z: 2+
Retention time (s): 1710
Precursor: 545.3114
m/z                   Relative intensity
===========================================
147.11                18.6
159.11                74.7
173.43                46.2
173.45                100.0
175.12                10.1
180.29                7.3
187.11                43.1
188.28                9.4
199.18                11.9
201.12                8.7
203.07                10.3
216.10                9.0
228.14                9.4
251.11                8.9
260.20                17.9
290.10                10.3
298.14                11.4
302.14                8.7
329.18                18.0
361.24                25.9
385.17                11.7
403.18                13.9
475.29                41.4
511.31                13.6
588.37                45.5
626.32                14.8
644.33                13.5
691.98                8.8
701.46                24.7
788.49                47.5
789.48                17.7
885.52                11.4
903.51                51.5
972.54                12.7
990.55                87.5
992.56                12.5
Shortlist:
* VSDSLLNTIK [0.99]
Molecular formula: C47H84N12O17; Calculated monoisotopic mass: 1088.6077 Da; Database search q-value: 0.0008; Protein: Tellurite associated resistance protein (CD630_16390, Q186J3); Taxon: Clostridioides difficile; Residues the ladder does not order: none
Assignments: [(990.55, "y9"), (159.11, "a2"), (903.51, "y8"), (788.49, "y7"), (588.37, "y5"), (187.11, "b2"), (475.29, "y4"), (361.24, "y3"), (701.46, "y6"), (147.11, "y1"), (329.18, "int LNT"), (260.20, "y2"), (972.54, "y9-18"), (203.07, "int SD"), (290.10, "int SDS"), (228.14, "int LN"), (216.10, "int NT"), (302.14, "b3"), (201.12, "int SL")]

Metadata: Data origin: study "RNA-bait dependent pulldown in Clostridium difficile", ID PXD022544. Derived from Clostridioides difficile 630. Recorded for this sample: strain: 630; material: cell lysate; extract: RNA-bait pull-down eluate (streptavidin beads). enzyme=trypsin. Spectra were recorded on Orbitrap Fusion using HCD fragmentation.